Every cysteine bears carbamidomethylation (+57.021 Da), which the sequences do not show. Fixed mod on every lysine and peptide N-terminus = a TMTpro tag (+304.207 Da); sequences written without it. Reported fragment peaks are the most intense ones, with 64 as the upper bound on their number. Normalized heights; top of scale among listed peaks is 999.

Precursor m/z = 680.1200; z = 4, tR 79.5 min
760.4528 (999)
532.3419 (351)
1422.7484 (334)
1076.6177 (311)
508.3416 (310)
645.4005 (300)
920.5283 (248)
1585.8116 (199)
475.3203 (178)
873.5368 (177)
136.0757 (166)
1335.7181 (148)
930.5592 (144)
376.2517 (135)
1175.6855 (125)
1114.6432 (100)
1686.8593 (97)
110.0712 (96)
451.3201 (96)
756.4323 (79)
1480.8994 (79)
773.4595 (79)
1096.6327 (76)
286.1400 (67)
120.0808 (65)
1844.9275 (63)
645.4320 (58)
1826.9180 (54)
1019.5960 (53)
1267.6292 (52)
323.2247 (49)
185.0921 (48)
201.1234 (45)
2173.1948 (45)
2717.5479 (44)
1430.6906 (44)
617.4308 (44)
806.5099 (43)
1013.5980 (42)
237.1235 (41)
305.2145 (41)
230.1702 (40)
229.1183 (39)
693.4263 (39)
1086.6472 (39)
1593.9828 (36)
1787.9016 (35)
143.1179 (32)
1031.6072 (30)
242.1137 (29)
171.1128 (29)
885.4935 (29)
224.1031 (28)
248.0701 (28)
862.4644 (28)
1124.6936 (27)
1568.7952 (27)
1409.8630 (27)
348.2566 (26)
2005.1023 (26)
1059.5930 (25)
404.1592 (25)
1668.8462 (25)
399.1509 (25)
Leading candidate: AVGIDLGTTYSCVGVFQHGK (99%)
Modified residues: only the fixed ones; Calculated monoisotopic mass: 2716.4504 Da; Error: +0.2 ppm; Intensity explained: 86%; Bond coverage: 19 of 19; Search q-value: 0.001; Measured neutral mass: 2716.451 Da
Peak assignments: 451.3201 [y1+]; 508.3416 [y2+]; 645.4005 [y3+]; 773.4595 [y4+]; 920.5283 [y5+]; 1019.5960 [y6+]; 1076.6177 [y7+]; 1175.6855 [y8+]; 1335.7181 [y9+]; 1422.7484 [y10+]; 1585.8116 [y11+]; 1686.8593 [y12+]; 1787.9016 [y13+]; 1844.9275 [y14+]; 376.2517 [b1+]; 475.3203 [b2+]; 532.3419 [b3+]; 645.4320 [b4+]; 760.4528 [b5+]; 873.5368 [b6+]; 930.5592 [b7+]; 1031.6072 [b8+]; 756.4323 [y4-NH3+]; 1059.5930 [y7-NH3+]; 1568.7952 [y11-NH3+]; 1668.8462 [y12-H2O+]; 1826.9180 [y14-H2O+]; 1013.5980 [b8-H2O+]; 1114.6432 [b9-H2O+]; 348.2566 [a1+]; 617.4308 [a4+]; 143.1179 [GI-CO internal]; 171.1128 [GI internal]; 201.1234 [ID-CO internal]; 229.1183 [ID internal]; 248.0701 [SC internal]; 286.1400 [GID internal]; 404.1592 [SCVG internal]; 110.0712 [imm. H]; 120.0808 [imm. F]; 136.0757 [imm. Y]; 305.2145 [whole tag]

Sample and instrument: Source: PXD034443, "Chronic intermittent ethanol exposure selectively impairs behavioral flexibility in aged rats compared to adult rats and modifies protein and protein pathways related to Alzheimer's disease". The origin of the sample is Rattus norvegicus. The sample: material: hippocampus; time: young adult (8 weeks old at start); tmt mix: ethanol gavage and water gavage rats; fraction: 12. Enzymatic digestion was performed using trypsin. Source instrument: Q Exactive HF.